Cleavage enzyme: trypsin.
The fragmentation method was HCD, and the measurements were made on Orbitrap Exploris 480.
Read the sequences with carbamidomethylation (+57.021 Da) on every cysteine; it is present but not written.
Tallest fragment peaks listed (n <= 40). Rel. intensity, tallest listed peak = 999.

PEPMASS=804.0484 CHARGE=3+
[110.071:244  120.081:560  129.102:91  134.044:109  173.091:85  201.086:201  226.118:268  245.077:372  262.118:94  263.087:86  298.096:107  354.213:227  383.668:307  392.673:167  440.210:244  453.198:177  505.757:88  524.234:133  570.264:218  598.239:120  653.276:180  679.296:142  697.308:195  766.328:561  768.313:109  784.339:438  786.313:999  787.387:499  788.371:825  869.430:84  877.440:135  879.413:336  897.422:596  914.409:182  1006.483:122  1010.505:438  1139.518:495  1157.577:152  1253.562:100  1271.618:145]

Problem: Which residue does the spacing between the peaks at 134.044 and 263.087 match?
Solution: The gap comes to 129.043. The residue that fits is glutamate (E), residue mass 129.043.

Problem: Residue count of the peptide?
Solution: 21 residues in total.

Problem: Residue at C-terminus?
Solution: Aspartate (D).

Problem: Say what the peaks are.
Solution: 134.044 [y1 +D], 263.087 [y2 +E], 786.313 [y7], 914.409 [y8 +K], 1139.518 [y10 +PQ], 570.264 [y10^2], 1253.562 [y11 +N], 298.096 [b2 +HC], 598.239 [b5 +VNS], 697.308 [b6 +V], 784.339 [b7 +S], 392.673 [b7^2], 897.422 [b8 +I], 1010.505 [b9 +I], 505.757 [b9^2], 1157.577 [b10 +F], 1271.618 [b11 +N], 245.077 [y2-18], 679.296 [b6-18], 766.328 [b7-18], 383.668 [b7-18^2], 879.413 [b8-18], 440.210 [b8-18^2], 869.430 [a8], 173.091 [EA-28 internal], 201.086 [EA internal], 226.118 [PQ internal], 262.118 [FN internal], 354.213 [PQK internal], 453.198 [PPEE internal], 524.234 [PPEEA internal], 653.276 [PPEEAE internal], 110.071 [imm H], 120.081 [imm F]

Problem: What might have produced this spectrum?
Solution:
* HCVNSVSIIFNPQKPPEEAED (very high)

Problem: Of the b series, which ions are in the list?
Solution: b2, b5, b6, b7, b8, b9, b10 and b11.

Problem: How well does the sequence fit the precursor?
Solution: The m/z should be 804.0496 in theory, so the error is -1.5 ppm.

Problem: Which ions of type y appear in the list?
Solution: y1, y2, y7, y8, y10 and y11.